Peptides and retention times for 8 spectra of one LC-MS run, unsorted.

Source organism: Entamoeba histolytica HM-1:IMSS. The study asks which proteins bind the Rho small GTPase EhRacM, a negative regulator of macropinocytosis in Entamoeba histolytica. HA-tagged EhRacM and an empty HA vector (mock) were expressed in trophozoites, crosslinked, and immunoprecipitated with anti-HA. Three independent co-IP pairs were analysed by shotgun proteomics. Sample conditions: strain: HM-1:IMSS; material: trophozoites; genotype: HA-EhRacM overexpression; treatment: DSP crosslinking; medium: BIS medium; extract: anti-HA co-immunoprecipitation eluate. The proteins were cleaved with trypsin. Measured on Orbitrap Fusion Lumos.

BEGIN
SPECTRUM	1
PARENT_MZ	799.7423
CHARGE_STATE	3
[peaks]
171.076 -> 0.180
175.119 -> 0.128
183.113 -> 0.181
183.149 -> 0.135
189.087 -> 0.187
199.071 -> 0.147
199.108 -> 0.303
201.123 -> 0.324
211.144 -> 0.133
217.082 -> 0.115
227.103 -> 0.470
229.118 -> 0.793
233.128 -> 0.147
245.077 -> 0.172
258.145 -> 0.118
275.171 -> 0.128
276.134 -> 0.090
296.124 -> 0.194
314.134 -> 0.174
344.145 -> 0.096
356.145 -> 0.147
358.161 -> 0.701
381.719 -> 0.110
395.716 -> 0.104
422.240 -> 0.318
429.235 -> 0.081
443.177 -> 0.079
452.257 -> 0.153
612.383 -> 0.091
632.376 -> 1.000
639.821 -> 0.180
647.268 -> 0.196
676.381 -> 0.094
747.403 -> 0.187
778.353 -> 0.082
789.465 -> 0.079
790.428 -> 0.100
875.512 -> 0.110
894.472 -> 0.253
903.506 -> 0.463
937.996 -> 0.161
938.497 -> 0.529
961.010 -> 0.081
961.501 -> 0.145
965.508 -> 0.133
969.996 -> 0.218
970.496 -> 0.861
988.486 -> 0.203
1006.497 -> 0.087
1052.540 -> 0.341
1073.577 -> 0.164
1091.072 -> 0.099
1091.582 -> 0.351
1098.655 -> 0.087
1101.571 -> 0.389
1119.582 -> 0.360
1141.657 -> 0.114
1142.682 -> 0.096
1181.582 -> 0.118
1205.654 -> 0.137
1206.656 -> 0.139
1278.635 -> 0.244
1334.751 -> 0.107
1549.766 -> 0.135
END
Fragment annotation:
189.087  a2
199.071  b2-H2O
217.082  b2
258.145  y2-NH3
275.171  y2
296.124  b3-H2O
314.134  b3
422.240  y3
632.376  y5
639.821  y11++
647.268  internal-PESAFD
747.403  y6
778.353  b6-H2O
790.428  internal-PYYRPL
894.472  y7
961.010  y16++
965.508  y8
988.486  b17++
1006.497  b8
1052.540  y9
1091.072  y18++
1091.582  a9
1101.571  b9-H2O
1119.582  b9
1181.582  y10
1278.635  y11
ID: ESPYYRPLLPESAFDPIFQK (confidence 99%)
Likely interfering peptide: LDEVPEESYKDSTLIM[Oxidation]QLLR/3 at m/z 799.07, with y1 175.119, b2 229.118, b3 358.161, y5 676.381, y6 789.465, y10 1205.654
Eluted at 78.9 min

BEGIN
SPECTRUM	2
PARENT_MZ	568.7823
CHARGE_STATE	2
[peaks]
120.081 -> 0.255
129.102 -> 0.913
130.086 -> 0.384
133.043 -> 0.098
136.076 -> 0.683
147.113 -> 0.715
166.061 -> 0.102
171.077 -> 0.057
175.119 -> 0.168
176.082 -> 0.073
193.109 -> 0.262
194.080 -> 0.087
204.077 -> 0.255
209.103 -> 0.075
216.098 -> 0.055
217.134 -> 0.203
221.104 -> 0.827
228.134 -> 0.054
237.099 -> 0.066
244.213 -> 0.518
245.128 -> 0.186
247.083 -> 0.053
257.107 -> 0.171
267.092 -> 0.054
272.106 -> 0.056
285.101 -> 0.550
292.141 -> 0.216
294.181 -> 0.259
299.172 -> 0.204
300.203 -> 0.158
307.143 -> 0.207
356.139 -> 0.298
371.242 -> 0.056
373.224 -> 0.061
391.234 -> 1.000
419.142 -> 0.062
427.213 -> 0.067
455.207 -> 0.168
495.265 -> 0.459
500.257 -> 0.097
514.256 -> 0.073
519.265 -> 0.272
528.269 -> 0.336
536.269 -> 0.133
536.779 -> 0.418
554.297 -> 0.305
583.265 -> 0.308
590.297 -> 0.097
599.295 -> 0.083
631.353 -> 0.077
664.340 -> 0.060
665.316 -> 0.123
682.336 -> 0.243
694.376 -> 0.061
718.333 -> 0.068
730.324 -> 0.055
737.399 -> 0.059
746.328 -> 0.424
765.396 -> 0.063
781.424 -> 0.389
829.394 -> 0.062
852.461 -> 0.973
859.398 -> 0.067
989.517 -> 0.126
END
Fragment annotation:
120.081  immonium F
129.102  y1-H2O
130.086  y1-NH3
136.076  immonium Y
147.113  y1
209.103  internal-HA
217.134  internal-PF-CO
221.104  b2-CH4SO
228.134  internal-VQ
245.128  internal-PF
257.107  a2
267.092  b2-H2O
285.101  b2
292.141  b3-CH4SO
294.181  y2
299.172  internal-AVQ
356.139  b3
373.224  y3-H2O
391.234  y3
427.213  a4
455.207  b4
495.265  y8++
519.265  b5-CH4SO
536.779  p-CH4SO++
554.297  y4
583.265  b5
718.333  a6
746.328  b6
781.424  y6
852.461  y7
989.517  y8
ID: M[Oxidation]HAVQYPFK (confidence 99%)
Eluted at 39.8 min

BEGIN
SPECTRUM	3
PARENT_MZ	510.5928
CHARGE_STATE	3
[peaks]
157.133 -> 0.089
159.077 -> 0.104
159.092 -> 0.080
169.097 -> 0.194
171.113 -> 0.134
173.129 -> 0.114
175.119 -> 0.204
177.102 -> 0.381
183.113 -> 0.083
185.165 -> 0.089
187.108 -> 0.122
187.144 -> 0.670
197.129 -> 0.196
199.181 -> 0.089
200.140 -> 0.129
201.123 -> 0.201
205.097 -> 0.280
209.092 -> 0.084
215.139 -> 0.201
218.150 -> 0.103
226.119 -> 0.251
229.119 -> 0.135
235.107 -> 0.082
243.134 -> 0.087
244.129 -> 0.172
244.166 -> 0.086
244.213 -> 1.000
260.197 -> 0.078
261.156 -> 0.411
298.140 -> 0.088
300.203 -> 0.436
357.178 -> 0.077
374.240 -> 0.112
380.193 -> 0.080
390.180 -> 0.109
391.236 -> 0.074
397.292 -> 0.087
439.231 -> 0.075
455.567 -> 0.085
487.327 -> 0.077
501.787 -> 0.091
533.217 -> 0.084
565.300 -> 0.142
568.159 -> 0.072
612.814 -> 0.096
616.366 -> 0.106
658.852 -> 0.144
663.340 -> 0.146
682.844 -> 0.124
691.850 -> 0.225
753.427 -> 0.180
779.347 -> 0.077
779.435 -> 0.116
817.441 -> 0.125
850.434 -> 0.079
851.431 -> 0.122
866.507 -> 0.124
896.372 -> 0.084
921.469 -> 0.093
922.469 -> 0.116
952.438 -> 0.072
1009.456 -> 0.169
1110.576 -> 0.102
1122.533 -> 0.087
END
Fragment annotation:
177.102  a2
205.097  b2
244.129  y2-NH3
244.166  y4++
261.156  y2
374.240  y3
380.193  internal-ELH
487.327  y4
612.814  y10++
616.366  y5
663.340  y11++
682.844  y12-H2O++
691.850  y12++
753.427  y6
866.507  y7
1110.576  y9
ID: FGTNDELHELINK (confidence 99%)
Eluted at 58.4 min

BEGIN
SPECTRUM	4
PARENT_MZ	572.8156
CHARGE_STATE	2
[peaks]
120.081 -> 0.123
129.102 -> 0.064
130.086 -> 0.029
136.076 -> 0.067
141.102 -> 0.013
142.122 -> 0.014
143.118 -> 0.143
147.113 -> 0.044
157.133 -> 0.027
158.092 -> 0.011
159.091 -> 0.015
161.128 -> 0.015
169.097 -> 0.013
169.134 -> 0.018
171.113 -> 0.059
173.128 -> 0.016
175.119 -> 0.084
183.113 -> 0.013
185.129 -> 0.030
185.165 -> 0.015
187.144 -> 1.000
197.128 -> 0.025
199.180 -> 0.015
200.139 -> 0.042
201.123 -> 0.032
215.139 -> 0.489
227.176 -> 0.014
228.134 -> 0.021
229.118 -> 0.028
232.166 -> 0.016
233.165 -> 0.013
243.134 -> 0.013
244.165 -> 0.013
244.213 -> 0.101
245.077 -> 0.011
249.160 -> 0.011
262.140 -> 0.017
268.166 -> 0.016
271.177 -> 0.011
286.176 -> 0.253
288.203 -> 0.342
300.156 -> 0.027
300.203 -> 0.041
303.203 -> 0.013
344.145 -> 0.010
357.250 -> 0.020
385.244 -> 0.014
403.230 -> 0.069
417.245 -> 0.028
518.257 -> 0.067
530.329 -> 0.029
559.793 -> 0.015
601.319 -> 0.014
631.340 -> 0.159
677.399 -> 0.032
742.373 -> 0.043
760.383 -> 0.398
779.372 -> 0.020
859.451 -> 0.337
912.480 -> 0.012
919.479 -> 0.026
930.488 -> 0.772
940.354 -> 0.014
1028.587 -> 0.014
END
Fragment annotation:
143.118  internal-AV-CO
157.133  internal-LA-CO
158.092  y1-NH3
171.113  internal-AV
175.119  y1
185.129  internal-LA
187.144  a2
197.128  b2-H2O
201.123  internal-VE-CO
215.139  b2
229.118  internal-VE
243.134  internal-EL
268.166  b3-H2O
271.177  y2-NH3
286.176  b3
288.203  y2
300.156  internal-AVE
344.145  internal-LDD
357.250  a4
385.244  b4
403.230  y3
518.257  y4
631.340  y5
742.373  y6-H2O
760.383  y6
859.451  y7
912.480  y8-H2O
930.488  y8
ID: TLAVELDDLR (confidence 99%)
Eluted at 65.2 min

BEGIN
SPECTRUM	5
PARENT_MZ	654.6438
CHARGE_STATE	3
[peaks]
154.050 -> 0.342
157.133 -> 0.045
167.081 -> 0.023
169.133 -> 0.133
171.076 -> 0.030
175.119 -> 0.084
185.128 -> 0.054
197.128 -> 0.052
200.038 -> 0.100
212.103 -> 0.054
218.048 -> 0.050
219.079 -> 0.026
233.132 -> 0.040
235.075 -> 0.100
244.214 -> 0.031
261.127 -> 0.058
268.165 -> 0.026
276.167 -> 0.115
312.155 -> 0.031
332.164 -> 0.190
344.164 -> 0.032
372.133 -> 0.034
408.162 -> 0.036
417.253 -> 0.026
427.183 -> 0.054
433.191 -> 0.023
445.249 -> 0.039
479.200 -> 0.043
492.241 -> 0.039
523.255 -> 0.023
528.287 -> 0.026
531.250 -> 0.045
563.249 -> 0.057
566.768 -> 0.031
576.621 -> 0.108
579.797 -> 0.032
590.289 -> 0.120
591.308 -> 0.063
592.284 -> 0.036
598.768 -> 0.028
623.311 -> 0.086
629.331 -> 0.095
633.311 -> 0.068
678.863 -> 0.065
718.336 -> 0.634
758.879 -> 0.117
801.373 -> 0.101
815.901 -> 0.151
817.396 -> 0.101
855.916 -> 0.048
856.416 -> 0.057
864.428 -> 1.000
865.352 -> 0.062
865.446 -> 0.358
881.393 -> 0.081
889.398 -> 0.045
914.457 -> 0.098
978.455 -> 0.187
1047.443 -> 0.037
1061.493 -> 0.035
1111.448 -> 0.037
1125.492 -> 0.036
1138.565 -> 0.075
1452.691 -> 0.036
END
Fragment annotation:
171.076  b2-CH4SO
175.119  y1
235.075  b2
276.167  y2
372.133  internal-PNC[Carbamidomethyl]
523.255  y9++
576.621  y15+++
579.797  y10++
590.289  y5
629.331  y11++
633.311  p-CH4SO+++
678.863  y12++
758.879  y13++
815.901  y14++
855.916  y15-NH3++
856.416  y15-NH3++ M+1
864.428  y15++
889.398  y8
ID: SM[Oxidation]PNC[Carbamidomethyl]VVIRPSDANETR (confidence 99%)
Likely interfering peptide: LAM[Oxidation]IM[Oxidation]PETSER/2 at m/z 655.31, with b2 185.128, b3 332.164, b4 445.249, y4 492.241, b5 592.284, y6 718.336, y8 978.455, y9 1125.492
Eluted at 37.8 min

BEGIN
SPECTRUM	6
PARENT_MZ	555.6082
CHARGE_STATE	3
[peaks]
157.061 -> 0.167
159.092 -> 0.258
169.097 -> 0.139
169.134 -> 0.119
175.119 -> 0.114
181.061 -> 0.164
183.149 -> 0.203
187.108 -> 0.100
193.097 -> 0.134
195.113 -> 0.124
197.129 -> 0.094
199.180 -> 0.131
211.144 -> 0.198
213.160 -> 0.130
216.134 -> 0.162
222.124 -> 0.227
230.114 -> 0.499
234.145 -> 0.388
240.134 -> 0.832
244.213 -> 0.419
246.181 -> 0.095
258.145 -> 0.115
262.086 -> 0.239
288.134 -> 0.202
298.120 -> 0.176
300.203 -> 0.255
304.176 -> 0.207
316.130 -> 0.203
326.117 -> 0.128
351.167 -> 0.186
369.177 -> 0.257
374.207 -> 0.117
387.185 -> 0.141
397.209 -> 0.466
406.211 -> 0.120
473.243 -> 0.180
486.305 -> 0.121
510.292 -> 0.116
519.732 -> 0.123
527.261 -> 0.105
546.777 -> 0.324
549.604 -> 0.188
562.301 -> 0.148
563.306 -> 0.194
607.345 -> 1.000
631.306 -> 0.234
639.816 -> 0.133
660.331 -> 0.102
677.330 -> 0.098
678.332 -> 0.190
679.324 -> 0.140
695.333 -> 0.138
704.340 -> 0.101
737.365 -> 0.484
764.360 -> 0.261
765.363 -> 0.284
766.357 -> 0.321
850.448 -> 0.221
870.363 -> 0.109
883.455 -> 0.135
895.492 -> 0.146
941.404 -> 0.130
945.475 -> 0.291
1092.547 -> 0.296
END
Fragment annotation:
159.092  immonium W
183.149  internal-PI-CO
211.144  internal-PI
216.134  y2-H2O
234.145  y2
240.134  b2-H2O
258.145  b2
288.134  internal-EW-CO
298.120  internal-EW-H2O
304.176  y5++
316.130  internal-EW
369.177  b3-H2O
374.207  internal-PIY
387.185  b3
397.209  y3
473.243  y8++
510.292  y4
546.777  y9++
549.604  p-H2O+++
607.345  y5
631.306  y10-NH3++
639.816  y10++
695.333  y11-H2O++
704.340  y11++
945.475  y8
1092.547  y9
ID: EKEWFSNHPIYSK (confidence 99%)
Eluted at 48.0 min

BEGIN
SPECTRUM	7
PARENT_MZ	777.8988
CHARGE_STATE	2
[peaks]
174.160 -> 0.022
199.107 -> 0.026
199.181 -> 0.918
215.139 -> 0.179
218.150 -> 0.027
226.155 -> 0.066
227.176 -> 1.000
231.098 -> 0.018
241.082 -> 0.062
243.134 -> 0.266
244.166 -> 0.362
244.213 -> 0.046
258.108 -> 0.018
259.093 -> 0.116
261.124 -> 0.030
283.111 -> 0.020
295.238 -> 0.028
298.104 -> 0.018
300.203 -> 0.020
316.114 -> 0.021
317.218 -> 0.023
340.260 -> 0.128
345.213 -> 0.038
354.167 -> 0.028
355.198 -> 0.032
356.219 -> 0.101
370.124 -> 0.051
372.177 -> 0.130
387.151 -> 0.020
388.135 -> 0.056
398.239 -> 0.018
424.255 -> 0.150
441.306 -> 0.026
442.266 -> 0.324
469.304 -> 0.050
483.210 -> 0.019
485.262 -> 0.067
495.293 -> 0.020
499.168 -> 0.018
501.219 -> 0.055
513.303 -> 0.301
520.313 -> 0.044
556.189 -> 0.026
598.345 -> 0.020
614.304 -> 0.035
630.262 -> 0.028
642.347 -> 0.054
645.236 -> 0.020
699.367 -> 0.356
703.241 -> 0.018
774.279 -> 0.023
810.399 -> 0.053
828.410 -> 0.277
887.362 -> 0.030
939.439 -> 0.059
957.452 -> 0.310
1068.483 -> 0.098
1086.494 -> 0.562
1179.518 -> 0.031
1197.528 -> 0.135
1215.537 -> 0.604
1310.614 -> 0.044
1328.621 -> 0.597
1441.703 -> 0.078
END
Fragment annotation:
199.107  internal-PT
199.181  a2
215.139  internal-LE-CO
226.155  y2-H2O
227.176  b2
231.098  internal-EE-CO
241.082  internal-EE-H2O
243.134  internal-LE
244.166  y2
258.108  internal-GEA
259.093  internal-EE
298.104  internal-EEG-H2O
316.114  internal-EEG
340.260  b3
345.213  y3
354.167  internal-LEE-H2O
356.219  internal-LLE
370.124  internal-EEE-H2O
372.177  internal-LEE
387.151  internal-EGEA
388.135  internal-EEE
424.255  y4-H2O
441.306  a4
442.266  y4
469.304  b4
485.262  internal-LLEE
495.293  y5-H2O
501.219  internal-LEEE
513.303  y5
598.345  b5
642.347  y6
699.367  y7
810.399  y8-H2O
828.410  y8
939.439  y9-H2O
957.452  y9
1068.483  y10-H2O
1086.494  y10
1197.528  y11-H2O
1215.537  y11
1310.614  y12-H2O
1328.621  y12
1441.703  y13
ID: ILLEEEEGEAPTPK (confidence 99%)
Eluted at 51.7 min

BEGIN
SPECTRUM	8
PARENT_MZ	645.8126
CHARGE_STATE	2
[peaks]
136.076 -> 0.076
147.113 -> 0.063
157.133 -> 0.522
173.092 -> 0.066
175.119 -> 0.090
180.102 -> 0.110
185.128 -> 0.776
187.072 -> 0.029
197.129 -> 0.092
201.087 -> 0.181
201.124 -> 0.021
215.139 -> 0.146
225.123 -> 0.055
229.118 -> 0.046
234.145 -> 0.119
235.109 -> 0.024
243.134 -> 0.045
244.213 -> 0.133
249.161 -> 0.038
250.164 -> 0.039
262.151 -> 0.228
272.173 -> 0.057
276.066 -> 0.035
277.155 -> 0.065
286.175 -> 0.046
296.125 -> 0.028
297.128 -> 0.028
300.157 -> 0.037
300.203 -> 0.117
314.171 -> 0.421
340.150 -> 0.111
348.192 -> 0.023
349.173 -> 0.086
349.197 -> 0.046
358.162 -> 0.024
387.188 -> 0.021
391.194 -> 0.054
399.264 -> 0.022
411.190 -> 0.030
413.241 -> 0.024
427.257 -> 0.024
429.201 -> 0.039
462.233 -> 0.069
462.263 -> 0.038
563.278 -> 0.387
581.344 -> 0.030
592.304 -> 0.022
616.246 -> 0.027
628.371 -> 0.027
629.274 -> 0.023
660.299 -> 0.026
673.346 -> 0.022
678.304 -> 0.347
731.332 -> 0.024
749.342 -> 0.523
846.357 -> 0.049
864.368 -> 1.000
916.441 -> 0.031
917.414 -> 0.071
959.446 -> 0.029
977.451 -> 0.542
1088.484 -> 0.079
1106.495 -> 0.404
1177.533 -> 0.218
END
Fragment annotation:
157.133  a2
173.092  internal-TA
175.119  y1
185.128  b2
187.072  internal-DA
201.087  internal-AE
201.124  internal-LD-CO
215.139  internal-EL-CO
225.123  internal-EL-H2O
229.118  internal-LD
243.134  internal-EL
262.151  y2
286.175  a3
300.157  internal-LDA
314.171  b3
340.150  internal-ELD-H2O
358.162  internal-ELD
391.194  y3
427.257  b4
429.201  internal-AELD
462.233  y4
563.278  y5
660.299  y6-H2O
678.304  y6
731.332  y7-H2O
749.342  y7
846.357  y8-H2O
864.368  y8
959.446  y9-H2O
977.451  y9
1088.484  y10-H2O
1106.495  y10
1177.533  y11
ID: LAELDADTAESR (confidence 99%)
Eluted at 40.8 min